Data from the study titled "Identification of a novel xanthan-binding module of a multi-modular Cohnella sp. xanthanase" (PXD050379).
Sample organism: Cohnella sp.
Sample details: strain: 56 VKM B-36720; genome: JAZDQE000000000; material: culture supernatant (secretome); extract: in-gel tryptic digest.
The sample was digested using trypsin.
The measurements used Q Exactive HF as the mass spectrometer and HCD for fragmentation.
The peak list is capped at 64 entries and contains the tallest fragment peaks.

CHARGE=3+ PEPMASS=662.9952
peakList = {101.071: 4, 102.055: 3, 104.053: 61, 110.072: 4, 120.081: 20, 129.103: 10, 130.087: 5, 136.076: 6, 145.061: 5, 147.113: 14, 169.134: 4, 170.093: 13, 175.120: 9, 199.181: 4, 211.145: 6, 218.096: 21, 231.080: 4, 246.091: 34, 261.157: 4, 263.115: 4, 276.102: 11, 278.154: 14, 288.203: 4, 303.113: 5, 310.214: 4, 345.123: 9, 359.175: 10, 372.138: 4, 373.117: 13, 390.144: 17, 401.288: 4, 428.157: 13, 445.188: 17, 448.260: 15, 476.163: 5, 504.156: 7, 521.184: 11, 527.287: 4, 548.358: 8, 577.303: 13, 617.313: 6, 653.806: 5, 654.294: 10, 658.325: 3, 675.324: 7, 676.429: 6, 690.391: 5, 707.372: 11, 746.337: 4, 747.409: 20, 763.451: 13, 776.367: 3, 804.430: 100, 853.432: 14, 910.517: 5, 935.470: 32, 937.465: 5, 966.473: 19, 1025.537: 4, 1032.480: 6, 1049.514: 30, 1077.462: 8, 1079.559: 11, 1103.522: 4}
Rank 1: GGQRFETGEDFSQFLIR
How sure: fairly high
Alternative assignments: n/a
Modifications: none
Elemental formula: C88H131N25O28
Monoisotopic mass: 1985.9595 Da
Bonds covered: 9 of 16
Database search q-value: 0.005
From protein: Aminotransferase (KB449_16280, A0ABT6TII2)
Measured neutral mass: 1985.964 Da
Assigned peaks:
101.071: Imm-Q
102.055: Imm-E
120.081: Imm-F
175.120: y1
288.203: y2
401.288: y3
548.358: y4
675.324: b6
763.451: y6
776.367: b7
910.517: y7
1025.537: y8
1077.462: b10